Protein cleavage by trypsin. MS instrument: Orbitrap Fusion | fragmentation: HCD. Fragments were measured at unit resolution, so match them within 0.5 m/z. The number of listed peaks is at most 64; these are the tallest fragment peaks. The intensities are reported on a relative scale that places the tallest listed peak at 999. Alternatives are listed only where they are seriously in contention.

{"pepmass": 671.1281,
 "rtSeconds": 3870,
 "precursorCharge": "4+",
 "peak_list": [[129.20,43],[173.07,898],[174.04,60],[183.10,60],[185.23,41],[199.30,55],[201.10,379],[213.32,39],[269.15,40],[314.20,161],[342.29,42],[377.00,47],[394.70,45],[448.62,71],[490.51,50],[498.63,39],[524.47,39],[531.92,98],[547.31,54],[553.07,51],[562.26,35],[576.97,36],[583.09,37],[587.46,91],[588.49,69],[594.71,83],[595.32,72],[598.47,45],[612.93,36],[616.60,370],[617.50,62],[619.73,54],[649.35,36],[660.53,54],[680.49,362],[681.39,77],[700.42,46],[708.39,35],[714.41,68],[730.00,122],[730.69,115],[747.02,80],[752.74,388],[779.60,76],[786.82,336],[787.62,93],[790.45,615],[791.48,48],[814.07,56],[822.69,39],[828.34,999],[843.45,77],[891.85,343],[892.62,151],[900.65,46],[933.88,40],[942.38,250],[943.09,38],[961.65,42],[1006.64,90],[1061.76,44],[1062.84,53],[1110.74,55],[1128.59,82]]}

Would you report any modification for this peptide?
The answer is no.

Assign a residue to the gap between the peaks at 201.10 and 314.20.
The observed gap, 113.10, agrees with the residue mass of leucine or isoleucine (L/I), 113.08.

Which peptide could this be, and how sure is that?
SILIDEKTPILVQGITGDKGTFHAK - firm

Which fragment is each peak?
{"a2": 173.07, "y22(3+)": 790.45, "y21(3+)": 752.74, "b2": 201.10, "y12(2+)": 616.60, "y13(2+)": 680.49, "y17(2+)": 891.85, "y15(2+)": 786.82, "y18(2+) or y9-H2O": 942.38, "b3": 314.20, "y14(2+)": 730.00, "y17(3+)": 594.71, "y21(2+)": 1128.59, "b2-H2O": 183.10, "b10": 1110.74, "y6": 660.53, "b8": 900.65}